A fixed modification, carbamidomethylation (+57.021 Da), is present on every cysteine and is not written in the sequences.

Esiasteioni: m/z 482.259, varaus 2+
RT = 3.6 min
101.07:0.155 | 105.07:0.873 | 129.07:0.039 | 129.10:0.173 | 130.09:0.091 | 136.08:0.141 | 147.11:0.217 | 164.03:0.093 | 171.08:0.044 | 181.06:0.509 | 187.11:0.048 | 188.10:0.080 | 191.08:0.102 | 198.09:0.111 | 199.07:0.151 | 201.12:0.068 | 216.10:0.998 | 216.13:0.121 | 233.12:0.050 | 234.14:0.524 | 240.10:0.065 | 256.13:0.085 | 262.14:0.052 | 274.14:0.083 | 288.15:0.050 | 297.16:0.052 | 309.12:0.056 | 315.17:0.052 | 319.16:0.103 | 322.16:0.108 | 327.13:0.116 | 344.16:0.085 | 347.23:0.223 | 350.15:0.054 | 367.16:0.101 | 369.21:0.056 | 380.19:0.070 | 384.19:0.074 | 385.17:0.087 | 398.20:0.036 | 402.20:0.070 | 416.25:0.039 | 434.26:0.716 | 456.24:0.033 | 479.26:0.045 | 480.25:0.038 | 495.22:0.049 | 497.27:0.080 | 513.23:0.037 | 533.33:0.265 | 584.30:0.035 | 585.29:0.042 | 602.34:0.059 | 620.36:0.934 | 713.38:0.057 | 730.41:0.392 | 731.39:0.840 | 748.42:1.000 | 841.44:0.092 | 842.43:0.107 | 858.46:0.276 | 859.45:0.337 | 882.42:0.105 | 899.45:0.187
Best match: SQQSVSLSK, probability 99%
PTMs: none
Monoisotopic mass: 962.5033 Da
Share of listed intensity explained: 70%
Bonds covered: 7 of 8
Precursor neutral mass: 962.503 Da
Order not fixed by the main ion series: S1-Q2
Labelled peaks:
  101.07 imm. Q
  129.10 y1-H2O
  130.09 y1-NH3
  147.11 y1
  187.11 internal SV
  188.10 a2
  198.09 b2-H2O
  199.07 b2-NH3
  201.12 internal SL
  216.10 b2
  216.13 y2-H2O
  234.14 y2
  256.13 internal SVS-H2O
  274.14 internal SVS
  288.15 internal SLS
  297.16 internal QSV-H2O
  315.17 internal QSV
  327.13 b3-NH3
  344.16 b3
  347.23 y3
  402.20 internal QSVS
  416.25 y4-H2O
  434.26 y4
  513.23 b5-NH3
  533.33 y5
  620.36 y6
  730.41 y7-H2O
  731.39 y7-NH3
  748.42 y7
  858.46 y8-H2O
  859.45 y8-NH3

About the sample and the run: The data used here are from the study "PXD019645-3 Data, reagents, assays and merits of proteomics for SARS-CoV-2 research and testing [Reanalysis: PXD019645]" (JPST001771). Sample details: material: cells. The digesting enzyme was trypsin. Acquisition was done on Orbitrap Fusion Lumos.